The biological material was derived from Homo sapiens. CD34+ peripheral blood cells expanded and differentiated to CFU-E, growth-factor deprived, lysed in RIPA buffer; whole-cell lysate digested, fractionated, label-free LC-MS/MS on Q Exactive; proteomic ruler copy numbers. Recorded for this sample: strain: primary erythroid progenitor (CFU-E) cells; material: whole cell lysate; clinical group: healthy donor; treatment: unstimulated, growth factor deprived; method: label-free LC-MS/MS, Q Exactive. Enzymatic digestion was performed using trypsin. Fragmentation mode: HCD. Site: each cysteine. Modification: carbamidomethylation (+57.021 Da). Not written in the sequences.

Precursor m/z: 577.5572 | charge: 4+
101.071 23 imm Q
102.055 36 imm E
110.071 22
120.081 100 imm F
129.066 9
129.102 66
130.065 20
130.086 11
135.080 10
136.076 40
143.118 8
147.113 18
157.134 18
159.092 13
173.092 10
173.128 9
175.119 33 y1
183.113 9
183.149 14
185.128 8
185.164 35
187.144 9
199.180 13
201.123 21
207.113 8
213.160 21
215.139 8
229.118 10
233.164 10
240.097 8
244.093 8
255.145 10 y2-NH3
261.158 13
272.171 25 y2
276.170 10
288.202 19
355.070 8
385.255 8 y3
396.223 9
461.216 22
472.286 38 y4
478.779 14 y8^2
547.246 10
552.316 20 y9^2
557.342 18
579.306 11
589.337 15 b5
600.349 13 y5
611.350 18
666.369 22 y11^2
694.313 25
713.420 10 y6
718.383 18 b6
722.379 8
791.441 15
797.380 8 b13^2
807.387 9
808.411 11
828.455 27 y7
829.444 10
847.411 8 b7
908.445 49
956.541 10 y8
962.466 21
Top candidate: KLFEAEEQDLFKDIQSLPR as its M+1 isotope
Estimated confidence: 90%
Formula: C104H164N26O33
Backbone bonds with an ion: 13 of 18
Protein's organism: Homo sapiens
Stretches of unproven order: K1-A5, D9-L10